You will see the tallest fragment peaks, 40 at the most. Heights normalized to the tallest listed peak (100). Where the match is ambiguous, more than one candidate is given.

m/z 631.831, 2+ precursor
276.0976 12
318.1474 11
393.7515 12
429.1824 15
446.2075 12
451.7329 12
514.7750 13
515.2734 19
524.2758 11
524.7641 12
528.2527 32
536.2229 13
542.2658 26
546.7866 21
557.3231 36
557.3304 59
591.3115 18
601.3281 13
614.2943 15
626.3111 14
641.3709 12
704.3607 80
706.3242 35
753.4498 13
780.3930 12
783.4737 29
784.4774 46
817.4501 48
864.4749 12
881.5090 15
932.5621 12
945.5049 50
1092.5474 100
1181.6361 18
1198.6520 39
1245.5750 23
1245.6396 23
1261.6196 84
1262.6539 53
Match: GLM(ox)QLM(ox)PEIAK (0.99)
Molecular formula: C54H95N13O17S2 | Share of listed intensity explained: 49% | Cleavages seen: 5 of 10 | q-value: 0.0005 | From protein: Internal (Core) protein (A0A6M4B765) | Order not shown by the fragments: G1-L2, P7-K11
Fragment annotation:
318.1474 b3
429.1824 b4-NH3
446.2075 b4
536.2229 internal-M(ox)QLM(ox)
542.2658 b5-NH3
557.3304 y5
704.3607 y6
706.3242 b6
753.4498 y7-CH4SO
817.4501 y7
881.5090 y8-CH4SO
945.5049 y8
1092.5474 y9
1262.6539 precursor

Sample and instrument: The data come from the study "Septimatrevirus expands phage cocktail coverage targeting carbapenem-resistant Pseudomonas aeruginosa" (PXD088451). Cleaved with trypsin. Acquisition instrument: timsTOF HT.